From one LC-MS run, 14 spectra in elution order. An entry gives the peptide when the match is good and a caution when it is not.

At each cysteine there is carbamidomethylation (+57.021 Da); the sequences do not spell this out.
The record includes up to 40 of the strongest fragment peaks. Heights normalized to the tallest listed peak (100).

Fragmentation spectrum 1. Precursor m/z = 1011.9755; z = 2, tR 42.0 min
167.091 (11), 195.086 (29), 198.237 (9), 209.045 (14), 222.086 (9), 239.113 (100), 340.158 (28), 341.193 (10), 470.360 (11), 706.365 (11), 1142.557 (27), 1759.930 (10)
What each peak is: 341.193 y3; 706.365 y6; 1142.557 y10; 239.113 b2; 340.158 b3; 167.091 internal HG-CO; 195.086 internal HG
Ranked matches:
  THTFETYPTTHFFAHGK via the M+1 peak, 0.90
Molecular formula: C95H128N24O26
Intensity explained: 80%
Backbone bonds with an ion: 5 of 16
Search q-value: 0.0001
Protein: Putative Thioredoxin (NITMOv2_4333, A0A0K2GIL5)
Protein's organism: Nitrospira moscoviensis
Stretches of unproven order: T1-H2, F4-Y7, P8-H11, F12-A14, H15-K17

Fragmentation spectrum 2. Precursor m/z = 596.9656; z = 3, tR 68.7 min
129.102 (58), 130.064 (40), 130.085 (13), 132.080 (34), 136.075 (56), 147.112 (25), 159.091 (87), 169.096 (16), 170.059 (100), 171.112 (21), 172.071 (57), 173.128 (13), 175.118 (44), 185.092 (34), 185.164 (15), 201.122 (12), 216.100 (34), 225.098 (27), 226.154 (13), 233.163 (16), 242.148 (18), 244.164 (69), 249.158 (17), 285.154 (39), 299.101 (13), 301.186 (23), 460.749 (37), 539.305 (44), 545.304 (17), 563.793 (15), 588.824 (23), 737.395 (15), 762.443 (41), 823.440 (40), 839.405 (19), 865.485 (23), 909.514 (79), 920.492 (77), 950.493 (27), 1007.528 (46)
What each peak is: 175.118 y1; 823.440 y6; 920.492 y7; 460.749 y7^2+; 1007.528 y8; 563.793 y9-H2O^2+; 136.075 immonium Y; 159.091 immonium W
Ranked matches:
  WETNLHSPPFQLYR via the M+1 peak, 0.90
Molecular formula: C84H118N22O22
Intensity explained: 29%
Backbone bonds with an ion: 4 of 13
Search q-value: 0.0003
Protein: Anthranilate synthase component 1 (trpE, A0A0K2GCN8)
Protein's organism: Nitrospira moscoviensis
Stretches of unproven order: W1-H6, P9-Y13

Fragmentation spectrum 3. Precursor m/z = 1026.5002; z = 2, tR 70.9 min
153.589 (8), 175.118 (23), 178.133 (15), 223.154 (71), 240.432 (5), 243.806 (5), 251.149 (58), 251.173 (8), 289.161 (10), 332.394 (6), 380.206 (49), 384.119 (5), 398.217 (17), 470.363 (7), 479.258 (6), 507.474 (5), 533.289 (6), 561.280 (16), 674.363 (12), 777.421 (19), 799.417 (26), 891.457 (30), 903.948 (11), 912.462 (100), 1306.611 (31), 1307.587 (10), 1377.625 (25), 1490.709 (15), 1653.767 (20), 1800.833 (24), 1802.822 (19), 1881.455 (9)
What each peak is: 175.118 y1; 777.421 y6; 891.457 y7; 1306.611 y11; 1377.625 y12; 1490.709 y13; 1653.767 y14; 1800.833 y15; 251.149 b2; 398.217 b3; 561.280 b4; 674.363 b5; 380.206 b3-H2O; 223.154 a2
Ranked matches:
  HLFYLAGENDNPQTYLR via the M+1 peak, 0.99
Molecular formula: C93H135N25O28
Intensity explained: 61%
Backbone bonds with an ion: 8 of 16
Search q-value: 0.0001
Protein: Glucose-6-phosphate 1-dehydrogenase (zwf1, A0A0K2GB65)
Protein's organism: Nitrospira moscoviensis
Stretches of unproven order: H1-L2, G7-D10, P12-L16

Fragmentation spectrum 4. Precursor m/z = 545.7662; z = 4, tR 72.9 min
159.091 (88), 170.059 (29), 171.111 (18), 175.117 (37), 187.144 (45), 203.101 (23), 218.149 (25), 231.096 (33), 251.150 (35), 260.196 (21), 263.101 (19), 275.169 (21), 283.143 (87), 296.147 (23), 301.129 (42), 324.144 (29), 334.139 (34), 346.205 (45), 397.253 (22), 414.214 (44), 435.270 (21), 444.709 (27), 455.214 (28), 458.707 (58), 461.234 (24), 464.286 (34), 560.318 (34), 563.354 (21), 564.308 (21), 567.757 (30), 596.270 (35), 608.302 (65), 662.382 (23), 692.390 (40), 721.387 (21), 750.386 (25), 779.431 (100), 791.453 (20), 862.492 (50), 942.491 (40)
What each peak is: 260.196 y2; 397.253 y3; 560.318 y4; 324.144 b2; 458.707 b8^2+; 567.757 b10^2+; 596.270 b11^2+; 296.147 a2; 414.214 internal LYH; 159.091 immonium W
Ranked matches:
  HWDVSGPHFAGWELYHLK via the M+1 peak, 0.90
Molecular formula: C105H139N27O25
Intensity explained: 27%
Backbone bonds with an ion: 7 of 17
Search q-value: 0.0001
Protein: Exo-alpha-sialidase (NITMOv2_0447, A0A0K2G7E8)
Protein's organism: Nitrospira moscoviensis
Stretches of unproven order: H1-W2, D3-H8, F9-A10, W12-L14, L17-K18

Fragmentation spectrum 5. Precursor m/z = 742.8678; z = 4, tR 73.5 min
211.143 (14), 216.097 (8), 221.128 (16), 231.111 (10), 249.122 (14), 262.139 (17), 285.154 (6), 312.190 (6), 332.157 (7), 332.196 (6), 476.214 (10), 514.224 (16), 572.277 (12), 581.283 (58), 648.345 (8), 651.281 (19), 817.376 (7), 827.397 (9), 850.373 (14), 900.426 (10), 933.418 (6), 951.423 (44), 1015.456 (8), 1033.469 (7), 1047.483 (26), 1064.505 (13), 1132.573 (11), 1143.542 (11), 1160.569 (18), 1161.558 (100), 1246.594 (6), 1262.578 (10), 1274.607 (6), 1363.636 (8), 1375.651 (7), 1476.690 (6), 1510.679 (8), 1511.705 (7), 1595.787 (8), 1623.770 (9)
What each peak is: 262.139 y2; 514.224 y4; 651.281 y5; 850.373 y7; 951.423 y8; 476.214 y8^2+; 1064.505 y9; 1161.558 y10; 581.283 y10^2+; 332.196 b3; 933.418 y8-H2O; 1047.483 y9-NH3; 1143.542 y10-H2O; 572.277 y10-H2O^2+; 211.143 internal IP; 216.097 internal TN; 221.128 internal FT-CO; 231.111 internal FT-H2O; 249.122 internal FT; 312.190 internal PIT; 648.345 internal PITAQH
Ranked matches:
  AIFTTNPFVRPDDYGIPITAQHHDDK, 0.90
Molecular formula: C134H198N36O41
Intensity explained: 73%
Backbone bonds with an ion: 8 of 25
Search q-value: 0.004
Protein: Putative Nitrite oxidoreductase, alpha subunit (NITMOv2_4538, A0A0K2GJY5)
Protein's organism: Nitrospira moscoviensis
Peptide ends: one end was not made by the enzyme
Stretches of unproven order: A1-F3, T4-I16, A20-Q21, H23-D24, D25-K26

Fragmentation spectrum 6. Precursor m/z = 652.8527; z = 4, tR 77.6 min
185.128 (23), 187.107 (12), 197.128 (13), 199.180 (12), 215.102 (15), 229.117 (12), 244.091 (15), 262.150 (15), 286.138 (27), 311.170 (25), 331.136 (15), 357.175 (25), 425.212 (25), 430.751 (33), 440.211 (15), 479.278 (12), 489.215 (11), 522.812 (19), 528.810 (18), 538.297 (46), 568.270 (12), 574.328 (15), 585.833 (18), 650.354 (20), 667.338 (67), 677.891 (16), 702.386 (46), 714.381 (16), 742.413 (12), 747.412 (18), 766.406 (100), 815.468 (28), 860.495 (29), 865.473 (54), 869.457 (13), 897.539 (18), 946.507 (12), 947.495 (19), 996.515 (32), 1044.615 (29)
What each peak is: 262.150 y2; 425.212 y3; 538.297 y4; 667.338 y5; 766.406 y6; 865.473 y7; 996.515 y8; 185.128 b2; 747.412 b7; 860.495 b8; 430.751 b8^2+; 1044.615 b10; 522.812 b10^2+; 677.891 b13^2+; 742.413 b14^2+; 197.128 internal PV; 229.117 internal VE; 244.091 internal NE; 311.170 internal PVN; 440.211 internal PVNE; 568.270 internal PVNEQ
Ranked matches:
  ALPAKEHIALPVNEQMVVELYSR via the M+1 peak, 0.99
Molecular formula: C117H191N31O34S
Intensity explained: 63%
Backbone bonds with an ion: 13 of 22
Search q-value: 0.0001
Protein: Small ribosomal subunit protein uS4 (rpsD, A0A0K2G9P3)
Protein's organism: Nitrospira moscoviensis
Stretches of unproven order: A1-L2, P3-H7, A9-L10, P11-N13, S22-R23

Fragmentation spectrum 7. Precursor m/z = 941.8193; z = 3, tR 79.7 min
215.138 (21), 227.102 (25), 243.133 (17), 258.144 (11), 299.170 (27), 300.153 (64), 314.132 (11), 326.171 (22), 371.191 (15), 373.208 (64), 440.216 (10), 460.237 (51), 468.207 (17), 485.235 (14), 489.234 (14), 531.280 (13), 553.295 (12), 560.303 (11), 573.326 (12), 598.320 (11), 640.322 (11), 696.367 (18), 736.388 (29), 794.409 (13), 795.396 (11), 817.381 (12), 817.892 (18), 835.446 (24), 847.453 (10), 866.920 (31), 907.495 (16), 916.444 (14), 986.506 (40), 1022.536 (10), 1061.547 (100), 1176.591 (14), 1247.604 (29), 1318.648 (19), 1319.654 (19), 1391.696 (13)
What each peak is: 373.208 y3; 460.237 y4; 573.326 y5; 736.388 y6; 835.446 y7; 1061.547 y9; 531.280 y9^2+; 1176.591 y10; 1247.604 y11; 1318.648 y12; 300.153 b3; 371.191 b4; 485.235 b5; 598.320 b6; 696.367 b13^2+; 258.144 y2-H2O; 468.207 b5-NH3; 215.138 internal EL-CO; 227.102 internal PE; 243.133 internal EL; 299.170 internal LAN; 314.132 internal SPE; 326.171 internal PEV; 489.234 internal PEVY; 1319.654 y12 isotope
Ranked matches:
  ADLANLAQSHKELLAADPEVYLSPEK via the M+1 peak, 0.99
Molecular formula: C125H200N32O42
Intensity explained: 74%
Backbone bonds with an ion: 14 of 25
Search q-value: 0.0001
Protein: Aconitate hydratase A (acnA, A0A0K2G845)
Protein's organism: Nitrospira moscoviensis
Stretches of unproven order: A1-L3, A7-L13, P18-E19, P24-K26

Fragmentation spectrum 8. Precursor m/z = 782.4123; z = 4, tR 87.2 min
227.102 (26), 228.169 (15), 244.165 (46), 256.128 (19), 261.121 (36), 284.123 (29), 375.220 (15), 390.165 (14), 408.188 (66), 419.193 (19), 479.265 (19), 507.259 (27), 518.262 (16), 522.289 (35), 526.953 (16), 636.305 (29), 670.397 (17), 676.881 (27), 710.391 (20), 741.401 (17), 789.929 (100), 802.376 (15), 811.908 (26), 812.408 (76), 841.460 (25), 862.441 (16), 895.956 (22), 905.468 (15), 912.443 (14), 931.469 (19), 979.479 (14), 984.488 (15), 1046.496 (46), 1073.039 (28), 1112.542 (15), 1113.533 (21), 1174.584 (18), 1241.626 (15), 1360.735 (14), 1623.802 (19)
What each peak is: 670.397 y5; 676.881 y13^2+; 741.401 y14^2+; 789.929 y15^2+; 526.953 y15^3+; 841.460 b8; 244.165 a3; 284.123 internal PEG
Ranked matches:
  LSATALHFPPPDQATPEGLLAVGGDLRPER via the M+1 peak, 0.60
  something else, 0.40

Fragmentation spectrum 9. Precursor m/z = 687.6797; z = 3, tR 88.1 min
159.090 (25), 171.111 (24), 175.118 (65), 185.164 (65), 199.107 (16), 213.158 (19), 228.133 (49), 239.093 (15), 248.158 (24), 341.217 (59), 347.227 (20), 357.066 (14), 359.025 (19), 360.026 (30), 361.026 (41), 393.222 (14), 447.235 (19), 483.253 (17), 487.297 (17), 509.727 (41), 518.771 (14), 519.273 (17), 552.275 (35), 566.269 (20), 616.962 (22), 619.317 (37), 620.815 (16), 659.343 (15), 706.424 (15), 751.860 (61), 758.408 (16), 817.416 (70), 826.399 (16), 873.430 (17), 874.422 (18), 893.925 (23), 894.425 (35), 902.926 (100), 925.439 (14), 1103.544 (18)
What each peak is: 175.118 y1; 393.222 y3; 619.317 y5; 817.416 y7; 616.962 y17^3+; 213.158 b2; 185.164 a2
Ranked matches:
  VIGPEGEQLGILPTPEAFR, carrying a calcium ion in place of two protons (+37.947 Da) at an undetermined site, 0.40
  something else, 0.60

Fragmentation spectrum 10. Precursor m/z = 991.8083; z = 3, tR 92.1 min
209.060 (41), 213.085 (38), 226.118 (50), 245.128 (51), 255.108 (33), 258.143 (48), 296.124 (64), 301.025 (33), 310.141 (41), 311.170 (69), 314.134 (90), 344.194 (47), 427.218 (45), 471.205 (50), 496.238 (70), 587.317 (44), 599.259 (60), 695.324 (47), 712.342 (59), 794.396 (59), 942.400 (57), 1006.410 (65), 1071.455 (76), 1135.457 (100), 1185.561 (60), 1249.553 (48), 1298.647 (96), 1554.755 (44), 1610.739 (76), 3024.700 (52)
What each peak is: 496.238 y4; 1006.410 y8; 1135.457 y9; 587.317 b5; 1185.561 b11; 1298.647 b12; 258.143 y2-H2O; 1071.455 y9-CH4SO; 226.118 b2-H2O; 296.124 internal PDT-H2O; 311.170 internal PVN; 314.134 internal PDT; 344.194 internal PFV; 427.218 internal LPDT; 599.259 internal PVNCGA
Ranked matches:
  DKPFVPVNCGALPDTLLESEM[Oxidation]FGYEK via the M+1 peak, 0.60
  something else, 0.40

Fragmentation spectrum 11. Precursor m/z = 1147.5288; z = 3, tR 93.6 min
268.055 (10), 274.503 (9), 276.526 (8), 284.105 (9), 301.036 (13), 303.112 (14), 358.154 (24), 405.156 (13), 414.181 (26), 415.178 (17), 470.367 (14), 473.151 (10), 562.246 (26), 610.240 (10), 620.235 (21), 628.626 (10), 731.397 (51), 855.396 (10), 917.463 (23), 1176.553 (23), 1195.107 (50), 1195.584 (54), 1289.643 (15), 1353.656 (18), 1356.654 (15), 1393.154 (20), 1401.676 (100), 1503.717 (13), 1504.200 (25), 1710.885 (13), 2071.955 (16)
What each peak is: 731.397 y6; 917.463 y8; 1176.553 y10; 1289.643 y11; 1195.107 y21^2+; 1401.676 y25^2+; 1503.717 y27^2+; 303.112 b4; 1393.154 y25-NH3^2+; 620.235 b7-H2O; 415.178 internal EEGV
Ranked matches:
  GMGGMGFPGMQPPAREEGVTYLCVADVQITDR via the M+1 peak, 0.90
Molecular formula: C146H231N41O47S4
Intensity explained: 51%
Backbone bonds with an ion: 8 of 31
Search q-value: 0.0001
Protein: Putative Lipoprotein, TraT related (NITMOv2_4832, A0A0K2GJR9)
Protein's organism: Nitrospira moscoviensis
Stretches of unproven order: G1-G4, G6-F7, P8-Q11, P12-Y21, C23-V24, A25-D26, V27-R32

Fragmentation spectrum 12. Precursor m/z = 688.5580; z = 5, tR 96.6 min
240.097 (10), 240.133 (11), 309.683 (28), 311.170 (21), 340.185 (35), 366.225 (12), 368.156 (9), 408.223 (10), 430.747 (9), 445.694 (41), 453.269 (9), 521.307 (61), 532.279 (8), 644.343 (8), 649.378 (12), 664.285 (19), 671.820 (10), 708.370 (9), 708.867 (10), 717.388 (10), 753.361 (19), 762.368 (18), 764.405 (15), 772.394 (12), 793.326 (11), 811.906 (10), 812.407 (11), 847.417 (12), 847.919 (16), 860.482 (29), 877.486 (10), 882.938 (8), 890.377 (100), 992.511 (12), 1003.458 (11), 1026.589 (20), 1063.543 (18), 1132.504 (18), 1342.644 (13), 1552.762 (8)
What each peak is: 649.378 y5; 764.405 y6; 877.486 y7; 992.511 y8; 1063.543 y9; 532.279 y9^2+; 762.368 b14^2+; 811.906 b15^2+; 847.417 b16^2+; 882.938 b17^2+; 644.343 y11-NH3^2+; 708.370 y12-NH3^2+; 772.394 y13-NH3^2+; 453.269 b4-NH3; 753.361 b14-H2O^2+; 708.867 y12-NH3^2+ isotope; 812.407 b15^2+ isotope; 847.919 b16^2+ isotope
Ranked matches:
  VLKESQDVGHAEETVAALQQQLADLDAQFKR via the M+1 peak, 0.90
Molecular formula: C148H241N43O51
Intensity explained: 30%
Backbone bonds with an ion: 9 of 30
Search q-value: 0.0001
Protein: ATP-binding protein (NITMOv2_0506, A0A0K2G8N2)
Protein's organism: Nitrospira moscoviensis
Stretches of unproven order: V1-T14, L18-L22, A27-R31

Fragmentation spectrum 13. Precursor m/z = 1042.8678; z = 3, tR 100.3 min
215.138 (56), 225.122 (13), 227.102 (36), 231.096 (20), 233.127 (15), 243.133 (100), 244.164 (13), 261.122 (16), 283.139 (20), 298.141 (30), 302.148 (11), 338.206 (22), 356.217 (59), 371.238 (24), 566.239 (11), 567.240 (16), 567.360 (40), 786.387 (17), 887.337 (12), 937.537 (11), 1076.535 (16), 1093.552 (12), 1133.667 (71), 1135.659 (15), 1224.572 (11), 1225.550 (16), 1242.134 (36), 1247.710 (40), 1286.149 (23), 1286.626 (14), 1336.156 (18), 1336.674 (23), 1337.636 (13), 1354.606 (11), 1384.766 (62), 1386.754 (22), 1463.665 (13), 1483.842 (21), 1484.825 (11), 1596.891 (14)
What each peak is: 371.238 y3; 567.360 y5; 937.537 y8; 1133.667 y10; 1247.710 y11; 1384.766 y12; 1483.842 y13; 1596.891 y14; 1093.552 y18^2+; 1242.134 y21^2+; 1336.156 y23^2+; 243.133 b2; 356.217 b3; 1286.626 b11; 225.122 b2-H2O; 338.206 b3-H2O; 215.138 a2; 298.141 internal PAE
Ranked matches:
  ELLVTSPAEWCQDLVHNPVEQLPVPVR via the M+1 peak, 0.99
Molecular formula: C140H221N37O42S
Intensity explained: 64%
Backbone bonds with an ion: 14 of 26
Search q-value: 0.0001
Protein: YkgJ family cysteine cluster protein (NITMOv2_4417, A0A0K2GJI4)
Protein's organism: Nitrospira moscoviensis
Stretches of unproven order: E1-L2, T5-S6, P7-E9, W10-C11, Q12-D13, P18-V19, E20-L22, P23-V24, P25-R27

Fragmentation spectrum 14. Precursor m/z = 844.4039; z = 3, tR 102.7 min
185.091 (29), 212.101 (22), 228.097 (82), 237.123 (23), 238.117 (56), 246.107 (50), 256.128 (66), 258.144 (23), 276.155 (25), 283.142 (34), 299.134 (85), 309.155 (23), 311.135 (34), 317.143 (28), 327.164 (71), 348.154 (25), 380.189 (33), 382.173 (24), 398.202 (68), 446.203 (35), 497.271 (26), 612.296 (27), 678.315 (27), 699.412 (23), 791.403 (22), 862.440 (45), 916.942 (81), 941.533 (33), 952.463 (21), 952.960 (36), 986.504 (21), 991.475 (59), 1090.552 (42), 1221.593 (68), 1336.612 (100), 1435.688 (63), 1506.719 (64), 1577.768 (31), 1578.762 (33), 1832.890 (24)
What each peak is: 276.155 y2; 678.315 y5; 791.403 y6; 862.440 y7; 991.475 y8; 1090.552 y9; 1221.593 y10; 1336.612 y11; 1435.688 y12; 1506.719 y13; 1577.768 y14; 1832.890 y17; 916.942 y17^2+; 952.463 y18^2+; 246.107 b3; 317.143 b4; 258.144 y2-H2O; 228.097 b3-H2O; 299.134 b4-H2O; 446.203 b5-H2O; 185.091 internal PS; 238.117 internal APS-H2O; 256.128 internal APS; 283.142 internal FY-CO; 311.135 internal FY; 327.164 internal APSA; 382.173 internal AFY; 398.202 internal PSAAA; 497.271 internal PSAAAV; 952.960 y18^2+ isotope; 1578.762 y14 isotope
Ranked matches:
  TGSAFYAPSAAAVDMVEAIMRDEK via the M+1 peak, 0.99
Molecular formula: C109H172N28O37S2
Intensity explained: 86%
Backbone bonds with an ion: 15 of 23
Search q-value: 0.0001
Protein: Malate dehydrogenase (mdh, A0A0K2GHM5)
Protein's organism: Nitrospira moscoviensis
Stretches of unproven order: T1-S3, F5-Y6, P8-A10, M20-D22, E23-K24

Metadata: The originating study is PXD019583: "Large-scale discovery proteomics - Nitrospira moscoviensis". Organism: Nitrospira moscoviensis. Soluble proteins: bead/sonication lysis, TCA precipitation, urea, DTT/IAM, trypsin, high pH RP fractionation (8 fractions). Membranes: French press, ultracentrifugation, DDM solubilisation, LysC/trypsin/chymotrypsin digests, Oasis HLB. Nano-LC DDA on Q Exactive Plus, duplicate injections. The sample: run type: fraction series; strain: M-1; genome: NZ_CP011801.1; material: cells; medium: NOB mineral salts medium with nitrite; setting: membrane bioreactor, steady state; extract: soluble protein fraction, high pH reversed-phase fractionated; fraction: high pH fraction 6. The protease used was trypsin.